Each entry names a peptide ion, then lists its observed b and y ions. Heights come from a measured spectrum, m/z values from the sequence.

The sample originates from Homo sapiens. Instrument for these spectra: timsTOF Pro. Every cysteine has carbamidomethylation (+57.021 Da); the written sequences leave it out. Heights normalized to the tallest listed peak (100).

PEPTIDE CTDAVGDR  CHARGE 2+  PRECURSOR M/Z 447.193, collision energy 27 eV
347.1674 96 y3+
446.2358 78 y4+
448.1497 79 b4+
517.2729 100 y5+
632.2998 77 y6+
733.3475 70 y7+

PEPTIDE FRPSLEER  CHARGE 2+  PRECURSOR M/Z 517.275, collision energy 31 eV
304.1616 31 y2+
433.2041 37 y3+
488.2616 77 b4+
633.3203 51 y5+
730.3730 100 y6+
730.3882 45 b6+
859.4308 32 b7+

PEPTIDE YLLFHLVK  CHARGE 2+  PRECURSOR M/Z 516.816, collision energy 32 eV
246.1812 80 y2+
277.1547 100 b2+
359.2653 63 y3+
496.3242 51 y4+
643.3926 66 y5+
674.3661 50 b5+
756.4767 82 y6+
787.4501 65 b6+
869.5607 71 y7+
886.5186 39 b7+

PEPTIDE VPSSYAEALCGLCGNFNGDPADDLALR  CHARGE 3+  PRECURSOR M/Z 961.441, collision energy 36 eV
578.7833 70 y11++
587.3511 63 y5+
605.2930 63 b6+
652.3175 89 y12++
734.3356 47 b7+
805.3727 53 b8+
870.4680 66 y8+
902.9178 66 y17++
918.4567 91 b9+
982.9331 63 y18++
1039.4751 70 y19++
1042.5164 42 y10+
1078.4874 34 b10+
1135.5088 100 b11+
1139.5150 24 y21++
1156.5593 54 y11+
1248.5929 66 b12+
1408.6235 7 b13+
1579.6880 47 b15+

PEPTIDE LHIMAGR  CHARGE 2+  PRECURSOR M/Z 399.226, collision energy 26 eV
232.1404 2 y2+
251.1503 8 b2+
303.1775 6 y3+
364.2343 7 b3+
434.2180 18 y4+
495.2748 2 b4+
547.3021 100 y5+
566.3119 2 b5+
684.3610 9 y6+

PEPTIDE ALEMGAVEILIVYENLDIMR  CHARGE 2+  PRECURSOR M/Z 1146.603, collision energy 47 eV
534.2704 55 y4+
573.2701 51 b6+
672.3385 41 b7+
761.3975 59 y6+
801.3811 70 b8+
890.4400 73 y7+
914.4652 38 b9+
1027.5492 66 b10+
1053.5034 30 y8+
1140.6333 100 b11+
1152.5718 54 y9+
1239.7018 69 b12+
1265.6559 37 y10+
1378.7399 16 y11+
1491.8240 28 y12+
1531.8076 27 b14+

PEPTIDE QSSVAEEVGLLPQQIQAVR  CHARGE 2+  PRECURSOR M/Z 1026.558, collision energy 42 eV
473.2831 35 y4+
602.2780 100 b6+
731.3206 59 b7+
830.3890 31 b8+
939.5370 77 y8+
1000.4946 46 b10+
1052.6211 37 y9+
1113.5786 46 b11+
1222.7267 27 y11+

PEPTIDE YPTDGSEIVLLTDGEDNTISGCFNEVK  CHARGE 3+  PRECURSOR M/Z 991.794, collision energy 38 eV
246.1812 14 y2+
362.1711 7 b3+
375.2238 14 y3+
477.1980 7 b4+
489.2667 19 y4+
527.2553 16 y9++
534.2195 9 b5+
621.2515 13 b6+
634.8006 14 y11++
636.3351 17 y5+
692.3141 17 y12++
750.2941 19 b7+
756.8354 15 y13++
796.3658 24 y6+
842.8596 13 y15++
853.3873 64 y7+
863.3781 29 b8+
893.3834 4 y16++
940.4193 100 y8+
949.9255 29 y17++
962.4465 41 b9+
1006.4675 11 y18++
1053.5034 25 y9+
1056.0017 16 y19++
1075.5306 20 b10+
1154.5510 10 y10+
1188.6146 20 b11+
1268.5940 5 y11+
1289.6624 10 b12+
1357.1290 12 y25++
1383.6208 12 y12+
1404.6893 3 b13+
1405.6555 11 y26++
1461.7108 10 b14+
1569.6849 3 y14+
1684.7119 4 y15+

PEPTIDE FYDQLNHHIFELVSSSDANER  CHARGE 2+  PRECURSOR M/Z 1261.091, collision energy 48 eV
778.3326 100 y7+
865.3646 81 y8+
918.4105 83 b7+
1055.4694 81 b8+
1206.5597 78 y11+

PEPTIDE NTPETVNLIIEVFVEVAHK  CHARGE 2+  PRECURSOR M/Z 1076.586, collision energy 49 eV
284.1717 100 y2+
583.3198 23 y5+
642.3093 100 b6+
756.3522 66 b7+
829.4567 29 y7+
869.4363 59 b8+
982.5204 60 b9+
1057.5676 63 y9+
1170.6517 96 y10+
1283.7358 47 y11+
1396.8198 51 y12+
1510.8628 44 y13+